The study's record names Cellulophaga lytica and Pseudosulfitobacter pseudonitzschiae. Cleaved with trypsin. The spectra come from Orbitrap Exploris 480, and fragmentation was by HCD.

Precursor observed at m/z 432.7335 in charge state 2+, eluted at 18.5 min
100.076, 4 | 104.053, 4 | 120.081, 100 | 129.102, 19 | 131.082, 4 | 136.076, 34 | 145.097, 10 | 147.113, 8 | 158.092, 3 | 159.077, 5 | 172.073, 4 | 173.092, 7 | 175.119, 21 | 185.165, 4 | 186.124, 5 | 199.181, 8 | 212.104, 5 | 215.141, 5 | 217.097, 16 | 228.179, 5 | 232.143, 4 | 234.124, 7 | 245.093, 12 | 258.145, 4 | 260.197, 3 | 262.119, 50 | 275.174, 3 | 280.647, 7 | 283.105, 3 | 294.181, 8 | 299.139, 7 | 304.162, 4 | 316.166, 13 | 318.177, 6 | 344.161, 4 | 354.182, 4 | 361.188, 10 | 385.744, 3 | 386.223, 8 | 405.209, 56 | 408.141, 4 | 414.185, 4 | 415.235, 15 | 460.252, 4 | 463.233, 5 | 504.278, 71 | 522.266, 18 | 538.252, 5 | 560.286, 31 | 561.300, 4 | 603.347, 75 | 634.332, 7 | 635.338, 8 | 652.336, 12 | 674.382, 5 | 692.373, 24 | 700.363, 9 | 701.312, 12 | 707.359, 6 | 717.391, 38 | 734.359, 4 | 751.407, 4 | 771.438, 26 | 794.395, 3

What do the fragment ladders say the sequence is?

The 2+ precursor at m/z 432.7335 corresponds to a neutral mass of 863.452 Da.

Starting from water plus a proton (19.018), the y series reads from the C-terminus:
y1 175.119: +156.101 = R
y2 304.162: +129.043 = E
y3 405.209: +101.047 = T
y4 504.278: +99.069 = V
y5 603.347: +99.069 = V
y6 717.391: +114.044 = N
MH+ minus the last y ion: 147.07 = F

Take a proton (1.007) as the start and read the b series from the N-terminus:
b2 262.119: +261.112 = maybe F + N; order not shown
b3 361.188: +99.069 = V
b4 460.252: +99.064 = V
b5 561.300: +101.048 = T
Last b ion to whole peptide (MH+, less water): 285.15 = maybe E + R, or V + W; order not shown

It matches FNVVTER, which is 863.450 Da by calculation.

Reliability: 99%
Explained peaks:
  120.081 immonium F
  603.347 y5
  504.278 y4
  405.209 y3
  262.119 b2
  717.391 y6
  175.119 y1
  245.093 b2-NH3
  361.188 b3
  700.363 y6-NH3
  234.124 a2
  460.252 b4
  304.162 y2
  344.161 b3-NH3
  561.300 b5
  158.092 y1-NH3